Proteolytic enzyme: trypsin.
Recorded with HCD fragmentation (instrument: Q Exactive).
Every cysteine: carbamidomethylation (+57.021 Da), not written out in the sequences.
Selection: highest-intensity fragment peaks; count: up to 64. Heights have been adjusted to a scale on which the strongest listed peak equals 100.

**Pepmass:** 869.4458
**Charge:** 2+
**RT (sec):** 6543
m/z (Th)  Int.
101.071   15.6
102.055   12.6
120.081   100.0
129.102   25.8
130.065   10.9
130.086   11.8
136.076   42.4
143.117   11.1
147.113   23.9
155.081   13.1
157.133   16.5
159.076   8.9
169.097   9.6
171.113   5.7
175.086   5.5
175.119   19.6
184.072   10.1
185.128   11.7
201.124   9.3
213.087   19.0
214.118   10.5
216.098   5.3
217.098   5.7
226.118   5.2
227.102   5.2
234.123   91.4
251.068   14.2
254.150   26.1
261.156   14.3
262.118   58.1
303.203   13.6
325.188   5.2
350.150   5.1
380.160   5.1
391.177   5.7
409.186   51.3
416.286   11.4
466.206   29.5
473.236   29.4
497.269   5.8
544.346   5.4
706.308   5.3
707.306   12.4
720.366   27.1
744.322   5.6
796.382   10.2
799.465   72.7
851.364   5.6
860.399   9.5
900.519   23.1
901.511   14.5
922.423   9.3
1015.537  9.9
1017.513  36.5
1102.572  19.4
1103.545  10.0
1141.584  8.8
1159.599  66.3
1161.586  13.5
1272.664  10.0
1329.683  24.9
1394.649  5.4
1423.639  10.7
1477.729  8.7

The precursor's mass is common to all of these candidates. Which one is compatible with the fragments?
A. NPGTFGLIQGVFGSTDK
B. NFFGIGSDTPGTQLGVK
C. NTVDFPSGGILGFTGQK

Answer: B, NFFGIGSDTPGTQLGVK.

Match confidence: secure
Peak annotations: 101.07 -> immonium Q | 120.08 -> immonium F | 129.10 -> y1-H2O | 130.09 -> y1-NH3 | 143.12 -> internal GI-CO | 147.11 -> y1 | 155.08 -> internal PG | 159.08 -> internal GT | 171.11 -> internal GI | 234.12 -> a2 | 262.12 -> b2 | 303.20 -> y3 | 391.18 -> b3-H2O | 409.19 -> b3 | 416.29 -> y4 | 466.21 -> b4 | 497.27 -> internal PGTQL | 544.35 -> y5 | 799.47 -> y8 | 900.52 -> y9 | 1015.54 -> y10 | 1102.57 -> y11 | 1141.58 -> y12-H2O | 1159.60 -> y12 | 1272.66 -> y13 | 1329.68 -> y14